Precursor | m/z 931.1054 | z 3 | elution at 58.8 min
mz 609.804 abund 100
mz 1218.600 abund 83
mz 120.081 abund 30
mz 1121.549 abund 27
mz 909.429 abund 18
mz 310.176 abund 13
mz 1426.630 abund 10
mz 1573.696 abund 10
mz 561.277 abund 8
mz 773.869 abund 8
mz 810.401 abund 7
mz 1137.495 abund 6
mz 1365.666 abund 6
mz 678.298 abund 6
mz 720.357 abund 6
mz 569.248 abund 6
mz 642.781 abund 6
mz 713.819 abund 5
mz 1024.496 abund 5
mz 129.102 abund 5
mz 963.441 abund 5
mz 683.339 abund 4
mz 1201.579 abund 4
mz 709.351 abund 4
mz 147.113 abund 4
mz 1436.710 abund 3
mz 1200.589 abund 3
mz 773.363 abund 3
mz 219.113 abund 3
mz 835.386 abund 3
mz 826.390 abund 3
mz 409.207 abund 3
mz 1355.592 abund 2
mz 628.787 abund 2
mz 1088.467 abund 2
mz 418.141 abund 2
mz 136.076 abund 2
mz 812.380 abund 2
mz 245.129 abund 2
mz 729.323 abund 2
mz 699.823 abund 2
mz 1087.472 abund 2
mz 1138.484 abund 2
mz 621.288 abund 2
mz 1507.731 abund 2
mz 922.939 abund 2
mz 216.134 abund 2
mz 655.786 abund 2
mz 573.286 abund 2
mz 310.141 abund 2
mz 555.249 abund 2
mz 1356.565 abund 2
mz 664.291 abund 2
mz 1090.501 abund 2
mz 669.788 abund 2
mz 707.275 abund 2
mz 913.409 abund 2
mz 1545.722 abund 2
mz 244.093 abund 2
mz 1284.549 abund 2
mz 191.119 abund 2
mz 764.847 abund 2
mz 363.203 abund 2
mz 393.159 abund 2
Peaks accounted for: y1 +K (147.113), y2 +Y (310.176), y6 (709.351), y7 +T (810.401), y9 +DV (1024.496), y10 +P (1121.549), y10^2 (561.277), y11 +P (1218.600), y11^2 (609.804), y12 +F (1365.666), y12^2 (683.339), y13 +A (1436.710), y14 +A (1507.731), b5 (664.291), b9 (1137.495), b9^2 (569.248), b10 +F (1284.549), b10^2 (642.781), b11 +A (1355.592), b11^2 (678.298), b12 +A (1426.630), b12^2 (713.819), b13 +F (1573.696), y1-H2O (129.102), y11-H2O (1200.589), y11-NH3 (1201.579), b11-NH3^2 (669.788), internal FA-CO (191.119), internal SK (216.134), internal FA (219.113), internal DQ (244.093), internal FP (245.129), internal PPD (310.141), internal PPDV (409.207), immonium F (120.081), immonium Y (136.076)
Candidate peptides:
1. [+43.0058]-FSKEEVDQMFAAFPPDVTGNLDYK (confidence 99%)
Mods: carbamylation on the N-terminus
Calculated monoisotopic mass: 2790.2847 Da
Intensity explained: 82%
Organism: Homo sapiens
Observed mass: 2790.294 Da
Order not shown by the fragments: F1-E5, V6-M9, D16-V17, G19-D22

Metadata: Species of origin: Homo sapiens. The sample: clinical group: histologically normal; time: adult; material: heart; extract: SDS-PAGE gel protein fractionation; method: gel fractionation, LTQ Orbitrap Velos; fraction: 21. Proteolysis: trypsin. Fragment ions were generated by HCD.